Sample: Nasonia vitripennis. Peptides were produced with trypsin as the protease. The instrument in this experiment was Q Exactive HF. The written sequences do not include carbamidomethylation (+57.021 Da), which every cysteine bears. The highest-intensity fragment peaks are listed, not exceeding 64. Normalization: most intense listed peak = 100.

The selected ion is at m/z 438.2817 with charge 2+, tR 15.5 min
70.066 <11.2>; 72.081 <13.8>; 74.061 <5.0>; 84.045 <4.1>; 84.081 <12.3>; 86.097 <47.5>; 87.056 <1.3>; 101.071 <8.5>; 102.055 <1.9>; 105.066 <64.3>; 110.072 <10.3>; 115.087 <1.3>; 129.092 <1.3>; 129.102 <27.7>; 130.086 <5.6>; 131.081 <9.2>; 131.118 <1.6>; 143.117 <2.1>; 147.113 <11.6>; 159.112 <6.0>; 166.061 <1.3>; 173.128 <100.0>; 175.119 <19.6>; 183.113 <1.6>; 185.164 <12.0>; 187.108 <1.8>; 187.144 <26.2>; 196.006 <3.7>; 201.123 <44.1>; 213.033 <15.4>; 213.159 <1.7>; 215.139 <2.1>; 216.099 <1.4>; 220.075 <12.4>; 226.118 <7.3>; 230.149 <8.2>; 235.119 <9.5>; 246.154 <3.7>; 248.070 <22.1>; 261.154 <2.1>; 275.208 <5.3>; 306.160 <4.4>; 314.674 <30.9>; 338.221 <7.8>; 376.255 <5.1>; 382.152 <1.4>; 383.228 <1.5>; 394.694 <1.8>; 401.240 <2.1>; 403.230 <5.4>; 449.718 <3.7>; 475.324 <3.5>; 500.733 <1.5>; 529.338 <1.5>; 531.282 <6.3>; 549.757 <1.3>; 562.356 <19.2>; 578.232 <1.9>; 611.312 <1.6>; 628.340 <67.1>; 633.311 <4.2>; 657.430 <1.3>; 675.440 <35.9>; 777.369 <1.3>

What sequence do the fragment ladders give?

For precursor m/z 438.2817 and charge 2+: neutral mass 874.549 Da.

From a start of water plus a proton (19.018), the y ions read from the C-terminal end:
y1 147.113: +128.095 = K
y2 275.208: +128.095 = K
y3 376.255: +101.047 = T
y4 475.324: +99.069 = V
y5 562.356: +87.032 = S
y6 675.440: +113.084 = L/I
From the end of the y ladder to the whole peptide (MH+): 200.12 = perhaps L/I + S, or T + V (order unknown)

b series, N-terminal end first, starting from the mass of a proton (1.007):
b2 201.123: +200.116 = perhaps L/I + S, or T + V (order unknown)
b4 401.240: +200.117 = perhaps L/I + S, or T + V (order unknown)

These steps get as far as <200.116>LSVTKK, leaving the gaps open. Any L could be I.

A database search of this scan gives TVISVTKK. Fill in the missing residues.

TV weighs 200.116, for the gap of 200.116.
The whole peptide comes to 874.549 Da, against 874.549 measured.

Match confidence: 99%
Peaks accounted for: [(173.13, "a2+"), (86.10, "Imm-L/I"), (201.12, "b2+"), (675.44, "y6+"), (129.10, "y1-H2O+"), (562.36, "y5+"), (72.08, "Imm-V"), (84.08, "Imm-K-NH3"), (185.16, "internal VI-CO"), (147.11, "y1+"), (230.15, "internal TK"), (338.22, "y6++"), (159.11, "internal SV-CO"), (130.09, "y1-NH3+"), (275.21, "y2+"), (376.26, "y3+"), (74.06, "a1+"), (475.32, "y4+"), (401.24, "b4+"), (187.11, "internal SV"), (213.16, "internal VI"), (183.11, "b2-H2O+"), (383.23, "b4-H2O+"), (657.43, "y6-H2O+")]